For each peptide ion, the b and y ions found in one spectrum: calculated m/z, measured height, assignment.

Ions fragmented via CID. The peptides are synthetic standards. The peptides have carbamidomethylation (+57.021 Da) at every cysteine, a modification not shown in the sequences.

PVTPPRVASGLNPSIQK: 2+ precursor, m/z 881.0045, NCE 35
275.171	70	y2
298.176	70	b3
388.255	50	y3
395.229	20	b4
428.748	10	y8 2+
475.287	20	y4
538.317	20	b11 2+
572.340	420	y5
595.338	110	b12 2+
635.367	30	y12 2+
643.864	40	b13 2+
648.383	30	b6
686.383	110	y6
687.380	150	b14 2+
732.420	639	y14 2+
743.922	70	b15 2+
747.451	60	b7
782.944	360	y15 2+
799.467	120	y7
807.952	200	b16 2+
818.488	100	b8
832.478	60	y16 2+
856.489	50	y8
905.520	50	b9
943.521	80	y9
962.542	30	b10
1014.558	50	y10
1075.626	290	b11
1113.626	20	y11
1189.669	999	b12
1269.727	20	y12
1286.722	20	b13
1366.780	20	y13
1373.754	110	b14
1463.833	90	y14
1486.838	440	b15
1564.881	10	y15
1614.896	40	b16

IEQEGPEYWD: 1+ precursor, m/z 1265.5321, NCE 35
483.187	20	y3
557.257	10	b5
709.283	200	y5
766.304	250	y6
783.352	60	b7
895.347	140	y7
946.415	440	b8
1023.405	270	y8
1132.495	999	b9
1152.448	20	y9

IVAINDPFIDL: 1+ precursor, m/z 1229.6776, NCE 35
360.213	30	y3
397.281	30	b4
511.324	30	b5
604.334	839	y5
626.351	250	b6
719.361	180	y6
833.404	190	y7
870.472	569	b8
946.488	170	y8
983.556	999	b9
1017.525	420	y9
1098.583	829	b10
1116.594	20	y10

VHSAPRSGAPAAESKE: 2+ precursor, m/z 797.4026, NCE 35
237.135	100	b2
276.155	100	y2
324.167	70	b3
363.187	200	y3
395.204	40	b4
492.230	60	y4
551.778	180	y11 2+
563.267	180	y5
616.313	350	b13 2+
634.304	30	y6
635.823	60	y13 2+
648.358	50	b6
659.829	549	b14 2+
679.339	460	y14 2+
723.876	999	b15 2+
731.357	500	y7
735.390	70	b7
747.868	430	y15 2+
859.416	30	y9
863.448	839	b9
946.448	70	y10
960.501	30	b10
1031.538	270	b11
1102.549	500	y11
1199.601	300	y12
1231.618	919	b13
1270.639	180	y13
1318.650	230	b14
1357.671	360	y14

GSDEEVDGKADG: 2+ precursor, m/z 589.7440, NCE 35
191.066	60	y2
260.088	30	b3
262.103	60	y3
389.130	90	b4
390.198	50	y4
447.220	250	y5
459.196	40	b9 2+
494.715	20	b10 2+
518.173	240	b5
552.228	999	b11 2+
561.233	60	y11 2+
562.247	569	y6
617.241	270	b6
661.315	440	y7
732.268	200	b7
789.290	40	b8
790.358	250	y8
917.385	260	b9
919.400	50	y9
988.422	300	b10
1034.427	30	y10

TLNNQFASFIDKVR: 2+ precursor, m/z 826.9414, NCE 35
274.187	40	y2
329.182	20	b3
402.282	230	y3
443.225	40	b4
517.309	180	y4
541.803	20	y9 2+
571.283	80	b5
605.833	50	y10 2+
630.393	150	y5
662.854	180	y11 2+
690.351	10	b12 2+
718.352	70	b6
719.875	999	y12 2+
739.886	20	b13 2+
776.418	110	y13 2+
777.462	230	y6
789.389	70	b7
864.494	490	y7
876.421	20	b8
935.531	619	y8
1023.489	20	b9
1082.599	739	y9
1136.573	40	b10
1210.658	150	y10
1251.600	80	b11
1324.701	100	y11
1379.695	10	b12
1438.744	70	y12
1478.764	130	b13